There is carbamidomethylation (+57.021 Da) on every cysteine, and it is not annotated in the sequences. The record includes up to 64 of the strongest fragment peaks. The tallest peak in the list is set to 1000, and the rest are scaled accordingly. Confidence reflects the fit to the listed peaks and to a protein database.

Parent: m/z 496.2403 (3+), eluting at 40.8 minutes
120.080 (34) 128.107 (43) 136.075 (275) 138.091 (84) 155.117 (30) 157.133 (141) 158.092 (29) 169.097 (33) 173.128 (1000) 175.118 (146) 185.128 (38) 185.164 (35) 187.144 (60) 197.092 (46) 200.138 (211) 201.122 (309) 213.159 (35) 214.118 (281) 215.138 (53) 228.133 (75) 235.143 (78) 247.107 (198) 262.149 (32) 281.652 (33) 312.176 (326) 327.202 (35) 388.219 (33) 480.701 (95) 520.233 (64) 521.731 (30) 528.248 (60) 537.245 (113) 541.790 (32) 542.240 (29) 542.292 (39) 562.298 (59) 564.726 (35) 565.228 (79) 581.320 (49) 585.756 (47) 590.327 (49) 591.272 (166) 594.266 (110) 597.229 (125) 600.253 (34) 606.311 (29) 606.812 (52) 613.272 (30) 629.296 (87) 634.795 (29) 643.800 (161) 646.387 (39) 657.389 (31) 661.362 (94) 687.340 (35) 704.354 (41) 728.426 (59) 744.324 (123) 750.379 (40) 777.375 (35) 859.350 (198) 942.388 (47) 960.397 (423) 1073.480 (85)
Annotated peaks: 158.09 is y1-NH3; 173.13 is a2; 175.12 is y1; 185.16 is IV-CO internal; 187.14 is IT-CO internal; 200.14 is NI-CO internal; 201.12 is b2; 213.16 is IV internal; 214.12 is VN internal; 215.14 is IT internal; 228.13 is NI internal; 312.18 is y2; 327.20 is IVN internal; 480.70 is y8++; 528.25 is y4; 537.25 is y9++; 585.76 is y10-NH3++; 594.27 is y10++; 629.30 is y5; 634.80 is y11-H2O++; 643.80 is y11++; 744.32 is y6; 859.35 is y7; 942.39 is y8-H2O; 960.40 is y8; 1073.48 is y9
Plausible peptides: {"SIVNITDDTTDHR": "99%"}
Molecular formula: C60H99N19O25; Calculated mass: 1485.7059 Da; Precursor error: -4.6 ppm; Matched intensity: 64%; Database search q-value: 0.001; Observed mass: 1485.699 Da; Residues the ladder does not order: S1-I2, T10-D11

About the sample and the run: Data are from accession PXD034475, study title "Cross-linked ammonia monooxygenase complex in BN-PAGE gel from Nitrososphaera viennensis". The biological material was derived from Nitrososphaera viennensis EN76. Protein cleavage by trypsin. Instrument: Q Exactive HF, HCD.